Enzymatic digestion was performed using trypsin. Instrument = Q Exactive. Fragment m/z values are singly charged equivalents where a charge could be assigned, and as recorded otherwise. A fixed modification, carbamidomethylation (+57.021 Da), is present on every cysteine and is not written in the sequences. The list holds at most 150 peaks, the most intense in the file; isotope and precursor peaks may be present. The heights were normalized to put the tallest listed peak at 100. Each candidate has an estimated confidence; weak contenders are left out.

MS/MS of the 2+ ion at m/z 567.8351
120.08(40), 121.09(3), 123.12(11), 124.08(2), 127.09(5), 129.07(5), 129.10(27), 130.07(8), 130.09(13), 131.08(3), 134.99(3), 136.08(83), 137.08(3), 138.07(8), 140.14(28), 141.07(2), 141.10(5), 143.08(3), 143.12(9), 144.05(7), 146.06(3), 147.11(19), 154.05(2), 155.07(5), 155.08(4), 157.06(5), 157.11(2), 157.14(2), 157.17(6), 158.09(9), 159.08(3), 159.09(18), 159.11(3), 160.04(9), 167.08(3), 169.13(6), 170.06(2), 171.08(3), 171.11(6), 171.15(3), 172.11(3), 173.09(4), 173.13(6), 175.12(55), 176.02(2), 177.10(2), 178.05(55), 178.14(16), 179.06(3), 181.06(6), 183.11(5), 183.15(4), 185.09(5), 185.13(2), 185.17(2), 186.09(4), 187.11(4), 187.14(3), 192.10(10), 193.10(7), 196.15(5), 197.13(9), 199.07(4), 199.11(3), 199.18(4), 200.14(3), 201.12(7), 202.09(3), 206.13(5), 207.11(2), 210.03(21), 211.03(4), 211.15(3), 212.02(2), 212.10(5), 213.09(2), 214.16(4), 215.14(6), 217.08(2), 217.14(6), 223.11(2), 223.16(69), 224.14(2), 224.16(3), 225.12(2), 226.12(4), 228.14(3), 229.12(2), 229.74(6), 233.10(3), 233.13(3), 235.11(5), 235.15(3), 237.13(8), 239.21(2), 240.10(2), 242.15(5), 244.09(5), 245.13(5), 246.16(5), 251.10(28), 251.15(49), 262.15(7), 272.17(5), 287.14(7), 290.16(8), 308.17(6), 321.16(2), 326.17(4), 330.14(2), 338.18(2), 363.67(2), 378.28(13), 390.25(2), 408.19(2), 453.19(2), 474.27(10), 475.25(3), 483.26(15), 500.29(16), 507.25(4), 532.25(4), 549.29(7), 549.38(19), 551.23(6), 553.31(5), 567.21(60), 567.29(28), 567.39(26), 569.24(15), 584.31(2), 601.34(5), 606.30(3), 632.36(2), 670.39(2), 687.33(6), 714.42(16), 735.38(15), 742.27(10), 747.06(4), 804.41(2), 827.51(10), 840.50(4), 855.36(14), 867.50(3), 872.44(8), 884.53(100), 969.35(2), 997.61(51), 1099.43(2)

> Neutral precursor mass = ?
It is 1133.656 Da, since (m/z − 1.00728) × 2 gives that value.

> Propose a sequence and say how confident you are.
1) HLGLLTPVER - near certain

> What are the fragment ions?
* 175.12 = y1
* 500.29 = y4
* 601.34 = y5
* 714.42 = y6
* 827.51 = y7
* 884.53 = y8
* 997.61 = y9
* 251.15 = b2
* 308.17 = b3
* 157.11 = y1-H2O
* 158.09 = y1-NH3
* 287.14 = y2-NH3
* 483.26 = y4-NH3
* 584.31 = y5-NH3
* 867.50 = y8-NH3
* 290.16 = b3-H2O
* 223.16 = a2
* 326.17 = int(PVE)
* 224.16 = a2 isotope

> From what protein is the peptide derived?
DENN domain-containing protein 4C (DENND4C, Q5VZ89), residues 291 to 300.

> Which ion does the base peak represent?
The peak at m/z 884.53 is assigned to y8, which represents the last 8 residues (GLLTPVER), charge 1+.